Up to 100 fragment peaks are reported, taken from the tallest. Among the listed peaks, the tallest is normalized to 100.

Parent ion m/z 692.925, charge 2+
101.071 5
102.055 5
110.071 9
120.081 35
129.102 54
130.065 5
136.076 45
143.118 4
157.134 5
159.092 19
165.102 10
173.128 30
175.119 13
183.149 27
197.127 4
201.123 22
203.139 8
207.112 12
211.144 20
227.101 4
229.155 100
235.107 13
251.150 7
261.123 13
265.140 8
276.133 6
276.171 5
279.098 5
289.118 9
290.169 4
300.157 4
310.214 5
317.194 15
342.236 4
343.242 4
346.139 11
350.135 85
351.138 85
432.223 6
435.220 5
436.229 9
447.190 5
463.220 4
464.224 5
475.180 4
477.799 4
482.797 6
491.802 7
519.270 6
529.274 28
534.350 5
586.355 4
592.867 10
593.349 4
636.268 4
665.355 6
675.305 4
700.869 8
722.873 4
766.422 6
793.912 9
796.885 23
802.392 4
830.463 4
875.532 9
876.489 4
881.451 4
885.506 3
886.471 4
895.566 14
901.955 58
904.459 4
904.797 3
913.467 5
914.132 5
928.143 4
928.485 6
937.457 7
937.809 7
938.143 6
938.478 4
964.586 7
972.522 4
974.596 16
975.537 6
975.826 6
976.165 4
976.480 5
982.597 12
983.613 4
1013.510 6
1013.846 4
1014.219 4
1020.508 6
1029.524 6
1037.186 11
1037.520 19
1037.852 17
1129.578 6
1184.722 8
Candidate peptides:
1. TVPIVSKVTGISLA (25%)
Annotation:
203.14 y2
290.17 y3
875.53 y9
974.60 y10
1184.72 y12
592.87 y12²⁺
201.12 b2
982.60 b10
491.80 b10²⁺
964.59 b10-H2O
482.80 b10-H2O²⁺
173.13 a2

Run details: Taxonomy: Akkermansia muciniphila ATCC BAA-835. The sample: strain: MucT (ATCC BAA-835); material: cells; medium: basal medium; treatment: vehicle control; time: 12 h. Enzyme: trypsin. Tandem mass spectra were obtained on Orbitrap Exploris 480 by means of HCD fragmentation.